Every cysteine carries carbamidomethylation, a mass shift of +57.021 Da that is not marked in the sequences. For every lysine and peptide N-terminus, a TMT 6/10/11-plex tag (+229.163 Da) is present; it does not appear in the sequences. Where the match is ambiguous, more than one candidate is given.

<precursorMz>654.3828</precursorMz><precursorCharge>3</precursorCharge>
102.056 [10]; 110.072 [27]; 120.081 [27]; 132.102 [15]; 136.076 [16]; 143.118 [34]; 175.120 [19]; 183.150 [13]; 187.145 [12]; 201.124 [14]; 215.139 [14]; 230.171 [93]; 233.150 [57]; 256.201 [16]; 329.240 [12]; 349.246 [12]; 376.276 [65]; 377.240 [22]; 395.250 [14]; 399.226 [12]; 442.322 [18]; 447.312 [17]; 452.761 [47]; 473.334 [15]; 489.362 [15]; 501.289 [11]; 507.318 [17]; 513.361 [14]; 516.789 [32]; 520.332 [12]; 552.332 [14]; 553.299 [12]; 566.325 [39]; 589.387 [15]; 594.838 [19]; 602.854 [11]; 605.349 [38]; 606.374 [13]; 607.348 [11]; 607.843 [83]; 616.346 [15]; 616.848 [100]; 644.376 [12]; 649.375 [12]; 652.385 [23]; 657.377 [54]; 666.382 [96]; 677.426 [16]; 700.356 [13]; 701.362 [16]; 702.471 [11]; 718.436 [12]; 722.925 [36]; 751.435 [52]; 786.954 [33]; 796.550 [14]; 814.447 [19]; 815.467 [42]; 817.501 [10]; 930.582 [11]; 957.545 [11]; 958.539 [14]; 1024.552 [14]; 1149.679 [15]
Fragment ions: 132.10 y1; 233.15 y2; 395.25 b3^2; 452.76 b4^2; 516.79 b5^2; 566.33 b6^2; 616.85 b7^2; 666.38 b8^2; 722.93 b9^2; 751.44 b10^2; 786.95 b11^2; 815.47 b12^2; 215.14 y2-H2O; 607.84 b7-H2O^2; 657.38 b8-H2O^2; 201.12 int. VT; 230.17 cleaved tag
Top candidate: SKDDQVTVIGAGVTL (99%)
PTMs: only the fixed ones; Molecular formula: C80[13C]8H151N19[15N]2O28; Monoisotopic mass: 1960.1247 Da; Error: +1.0 ppm; Explained intensity: 51%; Backbone bonds with an ion: 12 of 14; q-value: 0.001; From protein: Transketolase (Tkt, P40142); Residues: 498-512; Protein's organism: Mus musculus; Peptide ends: one end was not made by the enzyme

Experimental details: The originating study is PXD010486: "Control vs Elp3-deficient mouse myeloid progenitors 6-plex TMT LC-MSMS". Sample species: Mus musculus. Experimental condition: material: bone marrow myeloid progenitor cells (Lineage- Sca1- Kit+); genotypes mixed: control (Elp3 floxed) and Elp3-deficient (Elp3 floxed vav-iCre), 3 each. The sample was digested using trypsin. Data acquired on Q Exactive.